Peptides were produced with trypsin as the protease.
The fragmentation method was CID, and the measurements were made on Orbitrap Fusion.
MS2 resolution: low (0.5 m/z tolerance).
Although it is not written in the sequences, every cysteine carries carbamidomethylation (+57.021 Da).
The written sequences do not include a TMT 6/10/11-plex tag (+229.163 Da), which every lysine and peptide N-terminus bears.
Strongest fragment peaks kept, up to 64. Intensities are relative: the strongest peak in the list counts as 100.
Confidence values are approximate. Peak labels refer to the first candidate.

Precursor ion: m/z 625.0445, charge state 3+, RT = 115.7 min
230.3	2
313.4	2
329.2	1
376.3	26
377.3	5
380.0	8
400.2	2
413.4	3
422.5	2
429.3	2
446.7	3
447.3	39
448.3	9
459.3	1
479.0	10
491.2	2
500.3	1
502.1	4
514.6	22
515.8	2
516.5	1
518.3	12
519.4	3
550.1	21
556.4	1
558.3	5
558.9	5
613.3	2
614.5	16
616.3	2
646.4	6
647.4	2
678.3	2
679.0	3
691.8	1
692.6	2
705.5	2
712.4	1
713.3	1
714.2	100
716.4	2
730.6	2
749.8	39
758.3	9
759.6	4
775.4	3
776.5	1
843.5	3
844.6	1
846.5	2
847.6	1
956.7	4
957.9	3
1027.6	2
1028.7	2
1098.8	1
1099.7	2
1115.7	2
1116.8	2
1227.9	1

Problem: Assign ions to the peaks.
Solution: {"376.3": "y_1 +K", "447.3": "y_2 +A", "518.3": "y_3 +A", "646.4": "y_4 +Q", "775.4": "y_5 +E", "730.6": "b_6", "843.5": "b_7 +L", "422.5": "b_7 2+", "956.7": "b_8 +I", "479.0": "b_8 2+", "1027.6": "b_9 +A", "514.6": "b_9 2+", "550.1": "b_10 2+ +A", "614.5": "b_11 2+ +E", "714.2": "b_13 2+ +QA", "749.8": "b_14 2+ +A", "429.3": "y_2-H2O", "413.4": "b_7-H2O 2+", "758.3": "y_13 2+ or y_5-NH3", "377.3": "y_1 M+1", "448.3": "y_2 M+1", "519.4": "y_3 M+1", "647.4": "y_4 M+1", "776.5": "y_5 M+1", "844.6": "b_7 M+1"}

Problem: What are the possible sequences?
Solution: AGSALTLIAAEQAAK [almost certain]

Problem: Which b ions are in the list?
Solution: b6, b7, b8, b9, b10, b11, b13 and b14.

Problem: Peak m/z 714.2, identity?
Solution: You are looking at b_13 2+ at m/z 714.2, which corresponds to the first 13 residues (AGSALTLIAAEQA), charge 2+.

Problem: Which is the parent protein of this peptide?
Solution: Aconitate hydratase, mitochondrial (PAPYR_5378, A0ABQ8UQ67), residues 763 to 777; the same sequence is also encoded elsewhere (other genes: 1).